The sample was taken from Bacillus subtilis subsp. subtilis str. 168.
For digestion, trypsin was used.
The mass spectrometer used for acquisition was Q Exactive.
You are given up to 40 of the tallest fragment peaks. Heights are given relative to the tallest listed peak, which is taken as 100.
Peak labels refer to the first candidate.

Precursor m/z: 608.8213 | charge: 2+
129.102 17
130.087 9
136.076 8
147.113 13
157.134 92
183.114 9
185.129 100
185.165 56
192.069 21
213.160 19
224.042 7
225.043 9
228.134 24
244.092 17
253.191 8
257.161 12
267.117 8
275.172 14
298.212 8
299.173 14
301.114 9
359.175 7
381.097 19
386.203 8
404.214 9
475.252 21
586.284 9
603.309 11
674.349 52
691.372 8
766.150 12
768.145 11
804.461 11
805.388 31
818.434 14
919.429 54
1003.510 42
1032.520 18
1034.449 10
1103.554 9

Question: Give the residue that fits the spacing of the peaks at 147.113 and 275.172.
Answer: The gap comes to 128.059. The residue that fits is glutamine (Q), residue mass 128.059.

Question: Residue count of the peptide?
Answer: Its length is 11 residues.

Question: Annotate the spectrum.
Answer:
* 147.113 = y1 +K
* 275.172 = y2 +Q
* 404.214 = y3 +E
* 475.252 = y4 +A
* 603.309 = y5 +Q
* 674.349 = y6 +A
* 805.388 = y7 +M
* 919.429 = y8 +N
* 1032.520 = y9 +L
* 1103.554 = y10 +A
* 185.129 = b2 +LA
* 298.212 = b3 +L
* 129.102 = y1-H2O
* 130.087 = y1-NH3
* 257.161 = y2-H2O
* 386.203 = y3-H2O
* 586.284 = y5-NH3
* 157.134 = a2
* 228.134 = int(LN)
* 299.173 = int(ALN)
* 359.175 = int(LNM)

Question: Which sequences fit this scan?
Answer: LALNMAQAEQK (prob. 99%)

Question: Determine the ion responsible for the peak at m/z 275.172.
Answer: The peak at m/z 275.172 is assigned to y2, which represents the last 2 residues (QK), charge 1+.

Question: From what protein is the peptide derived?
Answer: Regulatory protein RapC (rapC, P94415), residues 208 to 218.